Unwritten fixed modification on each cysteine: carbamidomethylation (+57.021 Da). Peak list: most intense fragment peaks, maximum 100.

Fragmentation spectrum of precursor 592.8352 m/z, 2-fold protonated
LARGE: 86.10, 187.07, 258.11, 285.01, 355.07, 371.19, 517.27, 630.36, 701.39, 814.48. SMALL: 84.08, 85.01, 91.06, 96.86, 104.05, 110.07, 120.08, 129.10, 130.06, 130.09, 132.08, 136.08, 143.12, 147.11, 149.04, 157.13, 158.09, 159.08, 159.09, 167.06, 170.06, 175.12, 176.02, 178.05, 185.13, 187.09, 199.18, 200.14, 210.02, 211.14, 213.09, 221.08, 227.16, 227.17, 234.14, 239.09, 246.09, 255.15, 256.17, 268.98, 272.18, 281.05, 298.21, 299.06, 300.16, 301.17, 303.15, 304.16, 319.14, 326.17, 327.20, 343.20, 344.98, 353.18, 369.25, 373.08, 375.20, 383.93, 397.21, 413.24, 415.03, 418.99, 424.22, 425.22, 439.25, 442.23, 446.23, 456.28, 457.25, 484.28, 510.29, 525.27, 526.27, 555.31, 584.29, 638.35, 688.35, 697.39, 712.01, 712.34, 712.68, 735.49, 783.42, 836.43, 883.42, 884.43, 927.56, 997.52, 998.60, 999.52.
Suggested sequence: DAALLALAAAER
Assignment confidence: confident
Chemical formula: C51H89N15O17 | Monoisotopic mass: 1183.6561 Da | Mass error: -0.2 ppm | Matched intensity: 54% | Backbone bonds with an ion: 10 of 11 | Precursor neutral mass: 1183.656 Da | Order not shown by the fragments: D1-A2
Explained peaks: y1 175.12, y2 304.16, y3 375.20, y4 446.23, y5 517.27, y6 630.36, y7 701.39, y8 814.48, y9 927.56, y10 998.60, b2 187.07, b3 258.11, b4 371.19, b5 484.28, b6 555.31, y1-NH3 158.09, b4-H2O 353.18, a2 159.08, a4 343.20, a5 456.28, int AL-CO 157.13, int AL 185.13, int LL-CO 199.18, int LL 227.17, int ALL 298.21, int ALAA 327.20, int AALL 369.25, imm. L/I 86.10

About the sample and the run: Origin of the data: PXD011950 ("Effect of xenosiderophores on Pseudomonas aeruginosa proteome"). The biological material was derived from Pseudomonas aeruginosa PAO1. Experimental condition: strain: PAO1; material: cell lysate; medium: iron-starvation medium. Protease used: trypsin. The peptides were measured on Q Exactive.